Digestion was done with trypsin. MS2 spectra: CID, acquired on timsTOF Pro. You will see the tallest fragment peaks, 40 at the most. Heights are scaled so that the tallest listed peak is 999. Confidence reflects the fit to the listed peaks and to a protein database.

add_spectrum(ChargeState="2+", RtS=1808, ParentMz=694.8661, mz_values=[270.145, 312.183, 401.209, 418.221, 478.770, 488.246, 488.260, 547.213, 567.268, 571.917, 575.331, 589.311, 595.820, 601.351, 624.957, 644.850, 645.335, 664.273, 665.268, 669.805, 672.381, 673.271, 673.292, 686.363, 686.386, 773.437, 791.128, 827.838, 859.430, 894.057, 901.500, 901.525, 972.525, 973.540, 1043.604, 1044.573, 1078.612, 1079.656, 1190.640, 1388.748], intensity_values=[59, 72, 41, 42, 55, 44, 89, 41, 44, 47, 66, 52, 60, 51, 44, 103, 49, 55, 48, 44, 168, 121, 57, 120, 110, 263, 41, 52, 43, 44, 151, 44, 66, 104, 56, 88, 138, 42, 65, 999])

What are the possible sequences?
TPFAAQTAAGNAIR
Reliability: very strong

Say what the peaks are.
488.246 is b5, 595.820 is y12^2+, 601.351 is y6, 672.381 is y7, 686.363 is parent-NH3^2+, 773.437 is y8, 859.430 is b9, 901.500 is y9, 972.525 is y10, 1190.640 is y12

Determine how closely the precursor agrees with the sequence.
m/z calculated: 694.8677. Resulting error: -2.3 ppm.

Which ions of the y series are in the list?
y6, y7, y8, y9, y10 and y12.

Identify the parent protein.
Small ribosomal subunit protein uS11c (rps11, P56802), residues 68 to 81.

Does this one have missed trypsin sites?
No missed sites.